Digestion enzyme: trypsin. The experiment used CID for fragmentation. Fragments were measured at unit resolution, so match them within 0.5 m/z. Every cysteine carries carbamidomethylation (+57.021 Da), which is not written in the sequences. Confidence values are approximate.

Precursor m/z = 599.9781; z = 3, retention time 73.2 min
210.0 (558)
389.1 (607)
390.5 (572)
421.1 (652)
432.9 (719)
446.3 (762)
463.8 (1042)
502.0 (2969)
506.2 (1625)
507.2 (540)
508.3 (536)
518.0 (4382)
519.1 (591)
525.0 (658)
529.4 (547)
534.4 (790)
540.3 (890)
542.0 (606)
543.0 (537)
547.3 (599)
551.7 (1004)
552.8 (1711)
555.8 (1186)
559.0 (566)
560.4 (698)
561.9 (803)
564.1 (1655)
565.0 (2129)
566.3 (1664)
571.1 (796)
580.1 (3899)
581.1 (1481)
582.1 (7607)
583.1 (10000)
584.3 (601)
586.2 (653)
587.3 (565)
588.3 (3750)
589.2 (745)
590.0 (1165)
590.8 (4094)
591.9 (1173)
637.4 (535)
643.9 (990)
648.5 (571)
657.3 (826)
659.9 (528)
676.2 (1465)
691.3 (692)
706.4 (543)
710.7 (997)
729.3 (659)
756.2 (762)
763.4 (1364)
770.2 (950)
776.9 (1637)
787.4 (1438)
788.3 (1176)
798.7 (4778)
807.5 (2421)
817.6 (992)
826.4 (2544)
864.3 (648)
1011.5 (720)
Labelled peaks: y6 (676.2) | y7 (763.4) | y8(2+) (432.9) | y9 (1011.5) | y9(2+) (506.2) | y10(2+) (555.8) | y12(2+) (648.5) | y15(2+) (807.5) | b4 (389.1) | b8 (787.4) | b10(2+) (518.0) | b11(2+) (561.9) | b15(2+) (776.9) | b16(2+) (826.4) | b11-H2O(2+) (552.8) | b16-H2O(2+) (817.6)
What it could be:
- ALGFNQGVFTSDMALVK, 99%
Formula: C81H128N20O24S; Theoretical neutral mass: 1796.9131 Da; Mass error: -0.4 ppm; Bond coverage: 10 of 16; Measured neutral mass: 1796.912 Da